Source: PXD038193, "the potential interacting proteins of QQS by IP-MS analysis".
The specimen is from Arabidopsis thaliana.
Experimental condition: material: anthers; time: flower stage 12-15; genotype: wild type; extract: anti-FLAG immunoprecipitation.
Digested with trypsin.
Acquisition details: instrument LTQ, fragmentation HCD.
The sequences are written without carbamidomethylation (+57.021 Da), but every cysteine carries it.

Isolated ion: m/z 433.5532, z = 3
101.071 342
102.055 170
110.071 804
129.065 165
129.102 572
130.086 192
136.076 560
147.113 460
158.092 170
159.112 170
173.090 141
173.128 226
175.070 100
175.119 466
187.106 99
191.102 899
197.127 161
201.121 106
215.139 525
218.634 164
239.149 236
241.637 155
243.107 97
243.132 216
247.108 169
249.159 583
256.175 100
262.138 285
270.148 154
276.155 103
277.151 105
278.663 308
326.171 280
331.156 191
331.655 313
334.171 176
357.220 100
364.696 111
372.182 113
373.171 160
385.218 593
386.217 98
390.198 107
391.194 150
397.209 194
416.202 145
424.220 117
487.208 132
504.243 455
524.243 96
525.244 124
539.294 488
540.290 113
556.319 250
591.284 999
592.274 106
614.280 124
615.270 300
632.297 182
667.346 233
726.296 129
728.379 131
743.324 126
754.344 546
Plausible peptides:
- VREPGQQNQDK: 99%
Theoretical neutral mass: 1297.6375 Da | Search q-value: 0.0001 | Measured neutral mass: 1297.638 Da
Identified fragments:
101.071 342 imm(Q)
102.055 170 imm(E)
110.071 804 ?
129.065 165 ?
129.102 572 y1-H2O
130.086 192 y1-NH3
136.076 560 ?
147.113 460 y1
158.092 170 ?
159.112 170 ?
173.090 141 ?
173.128 226 ?
175.070 100 ?
175.119 466 ?
187.106 99 ?
191.102 899 ?
197.127 161 ?
201.121 106 ?
215.139 525 ?
218.634 164 ?
239.149 236 b2-NH3
241.637 155 b4^2+
243.107 97 ?
243.132 216 ?
247.108 169 ?
249.159 583 ?
256.175 100 b2
262.138 285 y2
270.148 154 b5^2+
276.155 103 ?
277.151 105 ?
278.663 308 ?
326.171 280 ?
331.156 191 ?
331.655 313 ?
334.171 176 ?
357.220 100 a3
364.696 111 ?
372.182 113 y3-H2O
373.171 160 y3-NH3
385.218 593 b3
386.217 98 ?
390.198 107 y3
391.194 150 ?
397.209 194 ?
416.202 145 ?
424.220 117 ?
487.208 132 y4-NH3
504.243 455 y4
524.243 96 ?
525.244 124 internal PGQQN
539.294 488 b5
540.290 113 ?
556.319 250 ?
591.284 999 y10-H2O^2+
592.274 106 ?
614.280 124 y5-H2O
615.270 300 y5-NH3
632.297 182 y5
667.346 233 b6
726.296 129 ?
728.379 131 ?
743.324 126 y6-NH3
754.344 546 ?